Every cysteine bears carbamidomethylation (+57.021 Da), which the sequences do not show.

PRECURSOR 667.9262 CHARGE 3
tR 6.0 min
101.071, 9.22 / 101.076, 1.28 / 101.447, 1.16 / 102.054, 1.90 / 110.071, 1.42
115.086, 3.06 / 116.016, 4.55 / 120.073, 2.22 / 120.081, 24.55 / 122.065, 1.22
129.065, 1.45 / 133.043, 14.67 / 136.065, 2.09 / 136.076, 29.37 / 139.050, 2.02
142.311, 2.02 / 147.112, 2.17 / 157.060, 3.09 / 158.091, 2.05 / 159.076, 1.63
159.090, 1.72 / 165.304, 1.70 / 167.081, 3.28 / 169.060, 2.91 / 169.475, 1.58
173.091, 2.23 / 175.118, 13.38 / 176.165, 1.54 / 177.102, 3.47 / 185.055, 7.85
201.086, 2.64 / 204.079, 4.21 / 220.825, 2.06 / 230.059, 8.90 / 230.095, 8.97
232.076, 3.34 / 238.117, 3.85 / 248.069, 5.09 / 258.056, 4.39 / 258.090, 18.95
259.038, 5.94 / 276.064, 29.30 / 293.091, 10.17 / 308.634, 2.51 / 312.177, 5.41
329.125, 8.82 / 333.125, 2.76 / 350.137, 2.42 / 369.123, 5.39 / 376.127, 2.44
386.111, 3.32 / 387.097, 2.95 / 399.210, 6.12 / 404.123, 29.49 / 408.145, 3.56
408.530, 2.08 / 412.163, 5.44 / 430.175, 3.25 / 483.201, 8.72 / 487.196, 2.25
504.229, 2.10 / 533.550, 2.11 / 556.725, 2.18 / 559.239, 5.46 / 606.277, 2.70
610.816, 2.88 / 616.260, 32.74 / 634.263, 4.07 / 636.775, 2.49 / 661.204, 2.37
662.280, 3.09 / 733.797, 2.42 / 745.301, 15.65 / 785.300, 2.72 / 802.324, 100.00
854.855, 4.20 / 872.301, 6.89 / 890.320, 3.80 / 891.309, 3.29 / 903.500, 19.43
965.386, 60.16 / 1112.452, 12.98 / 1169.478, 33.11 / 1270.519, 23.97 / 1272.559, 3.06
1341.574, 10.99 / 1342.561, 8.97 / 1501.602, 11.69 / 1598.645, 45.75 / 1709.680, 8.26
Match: CDQPCATGFYGEGCSHR
Match confidence: 99%
Modified residues: only the fixed ones
Elemental formula: C80H116N26O29S3
Calculated mass: 2000.7564 Da
Error: +0.2 ppm
Share of listed intensity explained: 79%
Interpreted peaks:
101.071 → Imm-Q
102.054 → Imm-E
110.071 → Imm-H
120.081 → Imm-F
133.043 → a1
136.076 → Imm-Y
158.091 → y1-NH3
159.076 → int TG
173.091 → int AT
175.118 → y1
204.079 → int CA-CO
230.095 → int PC-CO
232.076 → int CA
248.069 → a2
258.056 → b2-H2O
258.090 → int PC
276.064 → b2
308.634 → y5^2+
312.177 → y2
329.125 → int PCA
350.137 → int YGE
376.127 → a3
386.111 → b3-H2O
387.097 → b3-NH3
399.210 → y3
404.123 → b3
430.175 → int PCAT
483.201 → y8^2+
487.196 → int PCATG
533.550 → y14^3+
559.239 → y4
616.260 → y5
634.263 → int PCATGF
661.204 → b5
662.280 → y12-H2O^2+
745.301 → y6
785.300 → y7-NH3
802.324 → y7
854.855 → y15-H2O^2+
872.301 → b8-H2O
965.386 → y8
1112.452 → y9
1169.478 → y10
1270.519 → y11
1501.602 → y13
1598.645 → y14
1709.680 → y15-NH3

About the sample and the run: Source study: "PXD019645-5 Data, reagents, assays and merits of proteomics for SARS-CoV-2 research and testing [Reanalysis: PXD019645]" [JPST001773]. Digestion: trypsin. Note that the instrument was Orbitrap Fusion Lumos.